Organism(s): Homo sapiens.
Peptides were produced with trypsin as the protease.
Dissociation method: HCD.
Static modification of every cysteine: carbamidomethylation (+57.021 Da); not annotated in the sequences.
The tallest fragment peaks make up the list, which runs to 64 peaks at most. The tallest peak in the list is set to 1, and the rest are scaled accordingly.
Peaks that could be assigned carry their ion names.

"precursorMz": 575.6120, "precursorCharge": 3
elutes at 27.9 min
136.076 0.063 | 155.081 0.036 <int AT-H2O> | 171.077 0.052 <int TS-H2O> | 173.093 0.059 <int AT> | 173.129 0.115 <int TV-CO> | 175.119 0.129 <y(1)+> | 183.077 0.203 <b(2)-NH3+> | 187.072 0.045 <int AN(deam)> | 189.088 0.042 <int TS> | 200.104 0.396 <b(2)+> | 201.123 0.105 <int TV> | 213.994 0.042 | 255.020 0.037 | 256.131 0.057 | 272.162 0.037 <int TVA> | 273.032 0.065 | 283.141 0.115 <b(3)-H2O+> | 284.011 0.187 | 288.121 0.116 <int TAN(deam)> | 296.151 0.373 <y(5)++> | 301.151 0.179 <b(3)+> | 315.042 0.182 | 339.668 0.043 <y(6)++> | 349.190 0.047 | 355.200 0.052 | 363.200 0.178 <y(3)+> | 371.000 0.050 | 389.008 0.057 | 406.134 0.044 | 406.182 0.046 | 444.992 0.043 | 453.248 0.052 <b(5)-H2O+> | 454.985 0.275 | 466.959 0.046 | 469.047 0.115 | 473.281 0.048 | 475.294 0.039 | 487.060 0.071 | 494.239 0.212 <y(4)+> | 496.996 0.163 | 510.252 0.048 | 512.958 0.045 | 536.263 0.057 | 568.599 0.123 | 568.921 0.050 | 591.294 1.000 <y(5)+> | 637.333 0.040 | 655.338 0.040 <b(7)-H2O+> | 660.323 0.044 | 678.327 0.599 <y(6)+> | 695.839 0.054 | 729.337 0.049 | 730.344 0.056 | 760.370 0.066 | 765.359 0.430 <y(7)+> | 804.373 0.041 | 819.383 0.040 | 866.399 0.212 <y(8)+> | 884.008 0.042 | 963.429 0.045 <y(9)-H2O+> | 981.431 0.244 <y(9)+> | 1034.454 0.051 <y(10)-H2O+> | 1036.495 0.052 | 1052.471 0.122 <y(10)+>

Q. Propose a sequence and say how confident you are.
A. {"AQTVATTAN(deam)TSSPMSTR": 0.99}

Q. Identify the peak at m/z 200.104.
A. At m/z 200.104: b(2)+, corresponding to the first 2 residues (AQ), charge 1+.

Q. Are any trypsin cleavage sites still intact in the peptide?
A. No site was missed.

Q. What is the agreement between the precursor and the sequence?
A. Compared with the calculated m/z (575.6088), the error amounts to +5.5 ppm.

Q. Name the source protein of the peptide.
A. Uncharacterized protein C11orf24 (C11orf24, Q96F05), residues 214 to 230.